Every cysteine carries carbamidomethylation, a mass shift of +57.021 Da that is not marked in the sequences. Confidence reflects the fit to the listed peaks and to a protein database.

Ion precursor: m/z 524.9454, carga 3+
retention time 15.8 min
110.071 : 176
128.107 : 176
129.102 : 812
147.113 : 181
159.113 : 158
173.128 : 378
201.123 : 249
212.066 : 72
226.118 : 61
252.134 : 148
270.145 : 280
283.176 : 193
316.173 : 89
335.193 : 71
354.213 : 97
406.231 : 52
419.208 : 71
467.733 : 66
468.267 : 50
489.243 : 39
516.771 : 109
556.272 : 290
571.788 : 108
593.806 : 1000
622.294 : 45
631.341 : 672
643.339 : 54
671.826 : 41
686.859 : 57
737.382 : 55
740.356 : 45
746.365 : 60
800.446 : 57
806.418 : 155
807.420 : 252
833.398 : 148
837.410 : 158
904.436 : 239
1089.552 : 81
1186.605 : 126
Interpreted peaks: y1 +K = 147.113, y3 +ST = 335.193, y4 +A = 406.231, y7 +PGA = 631.341, y7++ = 316.173, y8 +D = 746.365, y9 +S = 833.398, y10 +A = 904.436, y11++ +K = 516.771, y12 +G = 1089.552, y13 +P = 1186.605, y13++ = 593.806, y14++ +V = 643.339, y15++ +S = 686.859, y16++ +T = 737.382, b2 +VT = 201.123, y1-H2O = 129.102, b3-H2O = 270.145, a2 = 173.128, PGA internal = 226.118, PGK internal = 283.176, PGKA internal = 354.213, PGKASD internal = 556.272
Best hit: VTSVPGKASDPGAASTK (99%)
Precursor error: -0.7 ppm; Bonds covered: 13 of 16; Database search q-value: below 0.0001; Taxon: Homo sapiens; Precursor neutral mass: 1571.814 Da; Order taken from the database: P11-A13, S15-T16

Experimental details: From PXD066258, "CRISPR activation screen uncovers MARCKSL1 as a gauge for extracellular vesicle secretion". The analysed material came from Homo sapiens. The proteins had been digested by trypsin. Fragmentation mode: HCD.